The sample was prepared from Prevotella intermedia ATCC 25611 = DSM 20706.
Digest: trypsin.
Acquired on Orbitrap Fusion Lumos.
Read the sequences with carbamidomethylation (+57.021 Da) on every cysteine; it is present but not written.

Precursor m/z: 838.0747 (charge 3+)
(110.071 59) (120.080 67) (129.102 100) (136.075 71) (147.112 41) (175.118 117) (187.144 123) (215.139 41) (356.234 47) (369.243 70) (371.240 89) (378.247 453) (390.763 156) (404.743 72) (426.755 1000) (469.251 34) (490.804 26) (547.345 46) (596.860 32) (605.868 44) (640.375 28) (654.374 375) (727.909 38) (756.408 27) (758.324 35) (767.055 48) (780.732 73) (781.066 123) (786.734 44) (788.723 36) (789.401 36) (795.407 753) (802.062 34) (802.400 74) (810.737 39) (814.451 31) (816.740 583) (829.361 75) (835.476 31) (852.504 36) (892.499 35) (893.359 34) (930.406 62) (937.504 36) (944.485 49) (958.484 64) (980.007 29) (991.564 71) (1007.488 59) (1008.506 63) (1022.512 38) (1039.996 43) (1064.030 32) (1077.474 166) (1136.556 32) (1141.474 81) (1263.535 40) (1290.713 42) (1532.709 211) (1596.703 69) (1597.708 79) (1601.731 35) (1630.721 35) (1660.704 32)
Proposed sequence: TIRPLRDGVIADFTACEQM[+15.9949]M[+15.9949]R 99%
PTMs: oxidation on M19 and oxidation on M20
Molecular formula: C104H174N32O34S3
Monoisotopic mass: 2511.2032 Da
Precursor error: -0.4 ppm
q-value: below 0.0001
Fragment ions: 175.118 -> y1 +R, 1660.704 -> y14, 215.139 -> b2 +TI, 371.240 -> b3 +R, 369.243 -> b6++ +PLR, 852.504 -> b7 +D, 426.755 -> b7++, 596.860 -> b11++, 654.374 -> b12++ +D, 727.909 -> b13++ +F, 958.484 -> b17++, 1022.512 -> b18++ +Q, 893.359 -> y7-CH4SO, 1141.474 -> y9-CH4SO, 1596.703 -> y14-CH4SO, 835.476 -> b7-NH3, 892.499 -> b8-NH3, 991.564 -> b9-NH3, 1290.713 -> b12-NH3, 187.144 -> a2, 816.740 -> precursor-CH4SO+++, 120.080 -> immonium F, 1597.708 -> y14-CH4SO iso1